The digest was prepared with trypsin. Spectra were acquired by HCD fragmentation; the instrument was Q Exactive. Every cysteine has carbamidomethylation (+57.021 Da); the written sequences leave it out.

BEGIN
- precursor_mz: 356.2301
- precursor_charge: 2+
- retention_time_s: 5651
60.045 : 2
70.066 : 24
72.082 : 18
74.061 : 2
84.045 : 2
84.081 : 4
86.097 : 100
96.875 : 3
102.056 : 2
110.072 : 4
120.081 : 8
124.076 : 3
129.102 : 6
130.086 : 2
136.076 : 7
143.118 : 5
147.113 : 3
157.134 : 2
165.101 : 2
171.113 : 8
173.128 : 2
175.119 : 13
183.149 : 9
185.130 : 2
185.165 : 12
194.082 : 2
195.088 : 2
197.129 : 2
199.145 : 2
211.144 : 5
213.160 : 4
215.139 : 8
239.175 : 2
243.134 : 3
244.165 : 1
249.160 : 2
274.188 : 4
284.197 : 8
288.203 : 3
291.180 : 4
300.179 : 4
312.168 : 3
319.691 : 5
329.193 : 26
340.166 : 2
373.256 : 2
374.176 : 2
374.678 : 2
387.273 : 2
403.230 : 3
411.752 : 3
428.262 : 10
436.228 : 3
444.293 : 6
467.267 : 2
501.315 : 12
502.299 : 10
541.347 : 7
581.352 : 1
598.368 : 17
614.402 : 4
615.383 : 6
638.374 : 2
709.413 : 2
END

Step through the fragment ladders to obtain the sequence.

The precursor m/z of 356.2301 at charge 2+ translates to a neutral mass of 710.446 Da.

y series, C-terminal residue first, counted from water plus a proton (19.018):
y1 175.119: +156.101 = R
y2 274.188: +99.069 = V
y3 373.256: +99.068 = V
y4 444.293: +71.037 = A
y5 541.347: +97.054 = P
Step from the last y ion to MH+: 170.11 = maybe A + V, or G + L/I; order not shown

These singly charged ions give only part of the sequence: [170.11]PAVVR.

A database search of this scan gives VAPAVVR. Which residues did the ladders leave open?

- VA: calculated 170.106, observed 170.11
Total: 710.444 Da calculated, 710.446 Da from the precursor.

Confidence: 98%
Identified fragments: 70.066 imm(P); 72.082 imm(V); 143.118 a2; 171.113 b2; 175.119 y1; 274.188 y2; 373.256 y3; 444.293 y4; 541.347 y5